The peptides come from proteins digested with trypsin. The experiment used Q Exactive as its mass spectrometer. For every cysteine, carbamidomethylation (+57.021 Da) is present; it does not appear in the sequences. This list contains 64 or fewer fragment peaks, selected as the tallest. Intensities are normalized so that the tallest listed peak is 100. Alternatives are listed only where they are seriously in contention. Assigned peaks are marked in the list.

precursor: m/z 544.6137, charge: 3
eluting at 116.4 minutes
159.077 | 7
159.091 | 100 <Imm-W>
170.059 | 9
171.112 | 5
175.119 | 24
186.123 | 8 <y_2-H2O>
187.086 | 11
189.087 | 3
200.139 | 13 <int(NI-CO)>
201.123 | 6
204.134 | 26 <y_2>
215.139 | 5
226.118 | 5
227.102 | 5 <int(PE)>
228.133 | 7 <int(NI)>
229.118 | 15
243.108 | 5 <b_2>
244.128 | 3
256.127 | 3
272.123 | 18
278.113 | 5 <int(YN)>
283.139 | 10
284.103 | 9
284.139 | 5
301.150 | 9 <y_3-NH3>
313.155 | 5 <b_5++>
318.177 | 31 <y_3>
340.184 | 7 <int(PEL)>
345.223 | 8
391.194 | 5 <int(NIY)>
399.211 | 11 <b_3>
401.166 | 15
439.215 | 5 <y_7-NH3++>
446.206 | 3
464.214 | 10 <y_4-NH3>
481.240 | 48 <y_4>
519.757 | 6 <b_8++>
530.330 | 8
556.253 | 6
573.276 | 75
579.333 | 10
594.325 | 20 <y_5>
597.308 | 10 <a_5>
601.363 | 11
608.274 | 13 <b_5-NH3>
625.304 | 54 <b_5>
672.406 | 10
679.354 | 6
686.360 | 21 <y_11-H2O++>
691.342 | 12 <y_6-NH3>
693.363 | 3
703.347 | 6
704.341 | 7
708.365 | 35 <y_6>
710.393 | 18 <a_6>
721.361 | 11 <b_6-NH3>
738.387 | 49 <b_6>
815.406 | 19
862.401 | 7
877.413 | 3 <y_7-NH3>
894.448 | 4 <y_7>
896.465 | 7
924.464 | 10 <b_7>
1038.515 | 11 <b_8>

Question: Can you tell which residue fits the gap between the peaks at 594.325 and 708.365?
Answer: The residue matching the gap of 114.040 is asparagine (N), residue mass 114.043.

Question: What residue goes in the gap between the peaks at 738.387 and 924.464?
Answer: The gap comes to 186.077. The residue that fits is tryptophan (W), residue mass 186.079.

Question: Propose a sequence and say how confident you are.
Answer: NQRPELWNIYNGK
How sure: confident

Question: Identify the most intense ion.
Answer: Peak m/z 159.091 -> Imm-W: the immonium ion of tryptophan.